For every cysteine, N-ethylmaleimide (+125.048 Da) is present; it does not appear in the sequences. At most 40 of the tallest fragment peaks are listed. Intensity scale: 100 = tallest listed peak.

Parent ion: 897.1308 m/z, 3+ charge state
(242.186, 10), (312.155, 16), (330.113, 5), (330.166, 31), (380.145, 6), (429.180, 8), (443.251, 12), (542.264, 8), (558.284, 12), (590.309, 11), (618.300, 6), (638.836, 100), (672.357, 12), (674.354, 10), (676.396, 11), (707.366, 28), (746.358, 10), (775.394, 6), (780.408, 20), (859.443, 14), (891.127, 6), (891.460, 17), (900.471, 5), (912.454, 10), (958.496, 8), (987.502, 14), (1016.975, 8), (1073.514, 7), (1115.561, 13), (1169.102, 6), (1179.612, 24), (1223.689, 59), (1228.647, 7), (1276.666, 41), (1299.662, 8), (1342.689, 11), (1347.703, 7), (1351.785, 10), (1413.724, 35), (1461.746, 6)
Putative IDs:
* [Gln->pyro-Glu]-QQLQHQLQQLNAPPGLHELSEAAR (firm, 99%)
Monoisotopic mass: 2688.3732 Da
Matched intensity: 69%
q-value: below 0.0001
Residues the ladder does not order: Q1-L3, Q4-H5, P14-L16, E18-R24
Fragment matches: 638.84: y12^2, 1276.67: y12, 1413.72: b12, 330.17: int ELS, 707.37: b12^2, 1179.61: y11, 891.46: p-NH3^3, 312.16: int ELS-H2O, 859.44: b7, 987.50: b8, 1115.56: b9, 558.28: b9^2, 1342.69: b11, 590.31: y11^2, 912.45: y8, 674.35: y13^2, 746.36: b6, 1228.65: b10, 1347.70: y13, 1169.10: y21^2, 618.30: b5, 891.13: p-H2O^3, 775.39: y7, 1461.75: y14

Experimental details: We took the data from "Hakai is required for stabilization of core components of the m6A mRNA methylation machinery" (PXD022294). Origin (species): Drosophila melanogaster. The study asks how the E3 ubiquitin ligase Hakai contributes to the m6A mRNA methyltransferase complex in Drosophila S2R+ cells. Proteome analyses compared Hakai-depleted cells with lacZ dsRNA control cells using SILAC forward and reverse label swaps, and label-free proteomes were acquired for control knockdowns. Experimental condition: strain: S2R+; material: cells; genotype: control knockdown (lacZ dsRNA). The protein sample was treated with trypsin for digestion. Data were collected with HCD fragmentation on Q Exactive Plus.